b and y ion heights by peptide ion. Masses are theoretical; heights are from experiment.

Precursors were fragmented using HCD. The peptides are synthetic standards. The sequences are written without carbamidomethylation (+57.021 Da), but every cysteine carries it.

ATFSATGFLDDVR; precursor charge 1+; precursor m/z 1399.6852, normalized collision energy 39
173.092	4	b2
175.119	39	y1
274.187	100	y2
389.214	13	y3
407.193	4	b4
821.415	4	y7

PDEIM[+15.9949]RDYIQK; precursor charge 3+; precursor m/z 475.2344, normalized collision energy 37
147.113	98	y1
213.087	84	b2
275.171	37	y2
342.130	52	b3
388.255	10	y3
437.192	100	b7 2+
455.214	12	b4
518.724	23	b8 2+
541.787	5	y8 2+
551.319	12	y4
606.308	8	y9 2+
663.822	18	y10 2+
666.346	4	y5
822.447	5	y6
1036.440	34	b8
1149.525	3	b9

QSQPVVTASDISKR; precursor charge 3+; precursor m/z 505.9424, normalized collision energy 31
175.119	11	y1
216.098	19	b2
252.169	5	y4 2+
344.156	8	b3
353.198	18	y6 2+
388.717	25	y7 2+
390.246	20	y3
439.241	50	y8 2+
488.775	40	y9 2+
503.330	25	y4
538.309	8	y10 2+
540.278	5	b5
586.835	86	y11 2+
618.357	33	y5
705.389	69	y6
776.426	55	y7
877.474	100	y8
976.542	70	y9
1172.663	7	y11

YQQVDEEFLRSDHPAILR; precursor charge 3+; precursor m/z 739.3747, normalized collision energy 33
175.119	26	y1
292.129	38	b2
420.188	12	b3
532.802	3	y9 2+
569.377	15	y5
662.878	11	y11 2+
706.436	55	y6
727.399	17	y12 2+
791.920	37	y13 2+
824.374	3	b13 2+
849.434	46	y14 2+
898.968	52	y15 2+
962.997	100	y16 2+
1027.027	4	y17 2+

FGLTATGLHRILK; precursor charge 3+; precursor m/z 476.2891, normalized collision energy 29
147.113	9	y1
187.144	4	y3 2+
205.097	24	b2
260.197	4	y2
318.181	4	b3
333.724	1	y5 2+
418.777	3	y7 2+
419.229	4	b4
469.301	13	y8 2+
504.819	26	y9 2+
529.382	3	y4
555.343	74	y10 2+
611.885	50	y11 2+
640.396	100	y12 2+
648.335	2	b7
666.441	4	y5
836.547	4	y7
937.594	3	y8
1008.631	1	y9

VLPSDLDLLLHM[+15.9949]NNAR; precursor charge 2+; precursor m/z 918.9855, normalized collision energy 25
175.119	3	y1
213.160	3	b2
474.242	1	y4
512.271	2	b5
621.277	3	y5
625.356	2	b6
663.353	3	y11 2+
740.383	1	b7
758.336	13	y6
812.909	100	y14 2+
853.467	4	b8
869.451	6	y15 2+
871.420	9	y7
966.551	4	b9
984.504	6	y8
1079.635	1	b10
1097.588	4	y9
1212.615	3	y10
1624.811	5	y14

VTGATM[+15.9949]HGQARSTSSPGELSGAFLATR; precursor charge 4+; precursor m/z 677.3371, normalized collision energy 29
175.119	2	y1
201.123	3	b2
258.145	1	b3
276.167	2	y2
304.182	1	y5 2+
347.204	5	y3
411.727	1	y8 2+
460.288	5	y4
468.269	1	y9 2+
548.258	1	b17 3+
591.272	3	b18 3+
607.356	7	y5
628.967	2	b19 3+
657.978	1	b20 3+
678.393	100	y6
701.331	1	b14 2+
735.415	11	y7
744.847	4	b15 2+
821.884	3	b17 2+
822.447	12	y8
836.075	1	y25 3+
886.405	18	b18 2+
935.531	1	y9
942.947	2	b19 2+
1050.492	2	b22 2+

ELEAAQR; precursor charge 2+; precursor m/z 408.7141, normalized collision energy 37
175.119	100	y1
303.178	29	y2
374.215	33	y3
445.252	57	y4
574.294	56	y5

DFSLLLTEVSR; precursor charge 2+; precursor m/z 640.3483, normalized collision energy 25
175.119	6	y1
262.151	9	y2
263.103	23	b2
350.135	28	b3
361.219	8	y3
463.219	22	b4
490.262	18	y4
509.301	5	y9 2+
576.303	30	b5
591.310	74	y5
689.387	9	b6
704.394	100	y6
790.435	5	b7
817.478	77	y7
930.562	18	y8
1017.594	37	y9

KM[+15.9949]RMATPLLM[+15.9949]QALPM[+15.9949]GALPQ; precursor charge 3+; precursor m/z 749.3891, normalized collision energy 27
147.076	14	y1
244.129	100	y2
357.213	5	y3
368.186	1	b6 2+
473.254	1	b8 2+
529.796	1	b9 2+
603.314	1	b10 2+
634.316	1	b5
667.343	1	b11 2+
702.862	4	b12 2+
729.360	2	y7
735.364	3	b6
759.404	13	b13 2+
807.930	1	b14 2+
842.444	1	y8
909.958	3	b16 2+
913.481	9	y9
945.477	15	b17 2+
1002.019	29	b18 2+
1050.545	1	b19 2+
1058.585	2	b9
1517.800	5	b13

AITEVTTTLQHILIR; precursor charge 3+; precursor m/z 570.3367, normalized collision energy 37
175.119	30	y1
185.128	59	b2
286.176	12	b3
288.203	19	y2
326.219	9	y5 2+
390.248	2	y6 2+
401.287	44	y3
415.219	3	b4
446.790	9	y7 2+
497.314	27	y8 2+
514.371	47	y4
547.838	30	y9 2+
598.362	53	y10 2+
647.896	28	y11 2+
651.430	100	y5
712.417	8	y12 2+
762.941	9	y13 2+
779.489	95	y6
892.573	60	y7
993.620	67	y8
1094.668	62	y9
1195.716	63	y10
1294.784	17	y11

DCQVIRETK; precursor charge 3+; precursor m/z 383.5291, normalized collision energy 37
147.113	54	y1
248.160	74	y2
267.156	28	y4 2+
276.065	24	b2
323.698	72	y5 2+
373.232	43	y6 2+
377.203	11	y3
404.123	3	b3
533.304	55	y4
646.388	100	y5
745.457	50	y6
873.515	3	y7